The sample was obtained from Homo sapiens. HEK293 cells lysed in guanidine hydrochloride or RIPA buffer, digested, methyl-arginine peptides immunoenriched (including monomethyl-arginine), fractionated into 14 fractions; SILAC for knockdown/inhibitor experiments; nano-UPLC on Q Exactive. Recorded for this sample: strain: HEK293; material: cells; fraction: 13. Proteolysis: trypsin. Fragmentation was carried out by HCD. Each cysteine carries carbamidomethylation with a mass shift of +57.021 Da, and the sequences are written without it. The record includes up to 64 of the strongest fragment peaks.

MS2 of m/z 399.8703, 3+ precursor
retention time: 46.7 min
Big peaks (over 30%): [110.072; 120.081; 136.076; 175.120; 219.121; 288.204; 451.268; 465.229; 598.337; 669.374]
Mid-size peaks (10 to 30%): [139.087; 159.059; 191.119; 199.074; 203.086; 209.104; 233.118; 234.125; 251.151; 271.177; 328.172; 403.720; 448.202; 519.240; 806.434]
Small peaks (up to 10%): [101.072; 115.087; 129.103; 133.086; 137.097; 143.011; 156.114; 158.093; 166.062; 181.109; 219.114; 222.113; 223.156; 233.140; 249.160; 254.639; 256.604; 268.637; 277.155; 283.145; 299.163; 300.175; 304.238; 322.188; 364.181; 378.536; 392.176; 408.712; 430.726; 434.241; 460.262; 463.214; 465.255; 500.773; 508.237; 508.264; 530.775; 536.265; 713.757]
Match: M[Oxidation]MLHAFYLR, 0.70 or MM[Oxidation]LHAFYLR, 0.30
Protein match: RNA pseudouridylate synthase domain-containing protein 1 (RPUSD1, Q9UJJ7)
Explained peaks (first sequence): 175.120 y1, 288.204 y2, 451.268 y3, 598.337 y4, 669.374 y5, 806.434 y6, 403.720 y6++, 460.262 y7++, 158.093 y1-NH3, 271.177 y2-NH3, 434.241 y3-NH3, 328.172 b3-CH4SO, 465.229 b4-CH4SO, 536.265 b5-CH4SO, 378.536 precursor-CH4SO+++, 181.109 int. HA-CO, 191.119 int. AF-CO, 209.104 int. HA, 219.114 int. AF, 223.156 int. LH-CO, 249.160 int. YL-CO, 251.151 int. LH, 277.155 int. YL, 322.188 int. LHA, 519.240 int. HAFY, 110.072 imm H, 120.081 imm F, 136.076 imm Y